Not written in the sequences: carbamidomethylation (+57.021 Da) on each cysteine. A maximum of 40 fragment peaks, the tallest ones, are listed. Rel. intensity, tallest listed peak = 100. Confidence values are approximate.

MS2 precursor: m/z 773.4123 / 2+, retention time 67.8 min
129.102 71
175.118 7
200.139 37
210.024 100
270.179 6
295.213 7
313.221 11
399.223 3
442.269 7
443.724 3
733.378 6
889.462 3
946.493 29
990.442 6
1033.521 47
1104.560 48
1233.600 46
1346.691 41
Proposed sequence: AKLEASGGVNETTLR - 0.99
Modifications: none
Molecular formula: C64H112N20O24
Calculated mass: 1544.8158 Da
Protein: Probable nicotinate-nucleotide pyrophosphorylase [carboxylating] (nadC, Q88PR1)
Precursor neutral mass: 1544.810 Da
Residues whose order the peaks leave open: A1-K2, G8-V9, N10-L14
Annotated peaks: 175.118 (y1), 200.139 (b2), 295.213 (b3-H2O), 313.221 (b3), 442.269 (b4), 733.378 (y6), 889.462 (y8), 946.493 (y9), 1033.521 (y10), 1104.560 (y11), 1233.600 (y12), 1346.691 (y13)

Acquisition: The sample was obtained from Pseudomonas putida KT2440. The sample: strain: PaW85 (KT2440 isogenic); material: whole cells; genotype: rluA deletion; medium: M9 glucose + casamino acids; time: mid-log phase. Proteolytic enzyme: trypsin. Instrument used: LTQ Orbitrap XL.